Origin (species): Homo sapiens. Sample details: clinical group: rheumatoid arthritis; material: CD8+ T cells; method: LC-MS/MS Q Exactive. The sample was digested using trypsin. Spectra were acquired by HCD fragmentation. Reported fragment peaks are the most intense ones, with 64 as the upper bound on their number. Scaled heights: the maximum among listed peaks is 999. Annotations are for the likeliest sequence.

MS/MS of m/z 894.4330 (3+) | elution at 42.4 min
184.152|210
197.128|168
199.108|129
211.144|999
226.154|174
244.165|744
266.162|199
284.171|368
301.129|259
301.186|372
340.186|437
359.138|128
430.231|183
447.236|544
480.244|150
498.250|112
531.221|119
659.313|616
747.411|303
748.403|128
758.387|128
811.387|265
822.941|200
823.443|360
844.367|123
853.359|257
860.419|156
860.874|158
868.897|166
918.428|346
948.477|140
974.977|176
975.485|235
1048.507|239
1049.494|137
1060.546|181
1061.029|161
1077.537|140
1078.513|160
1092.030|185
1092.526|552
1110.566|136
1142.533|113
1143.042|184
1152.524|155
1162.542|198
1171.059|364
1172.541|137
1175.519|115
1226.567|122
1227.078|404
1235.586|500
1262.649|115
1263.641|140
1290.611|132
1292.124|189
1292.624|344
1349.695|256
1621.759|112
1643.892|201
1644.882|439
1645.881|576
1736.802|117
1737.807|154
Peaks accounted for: 197.128 VP internal, 211.144 b2, 266.162 y2-H2O, 284.171 y2, 301.129 YH internal, 340.186 b3, 447.236 y3, 480.244 b5-H2O, 498.250 b5, 659.313 y5, 758.387 y6, 811.387 y13^2, 868.897 y14^2, 974.977 y16^2, 975.485 y16^2 13C, 1048.507 y17^2, 1092.030 y18^2, 1092.526 y18^2 13C, 1142.533 y19^2, 1143.042 y19^2 13C, 1152.524 y9, 1162.542 y20-NH3^2, 1171.059 y20^2, 1226.567 y21-H2O^2, 1227.078 y21-NH3^2, 1235.586 y21^2, 1290.611 y10-H2O, 1292.124 y22^2, 1292.624 y22^2 13C, 1621.759 y13, 1736.802 y14, 1737.807 y14 13C
Leading candidate: PLEGTSFIVDQANRPHC[Carbamidomethyl]VPDYHK with an M+1 precursor
Reliability: fairly high, 90%
Elemental formula: C118H178N34O36S | Explained intensity: 55% | Cleavages seen: 14 of 22 | Protein's organism: Homo sapiens | Measured neutral mass: 2680.277 Da (M+1 peak) | Stretches of unproven order: I8-V9, Q11-R14, P15-C17, P19-D20, H22-K23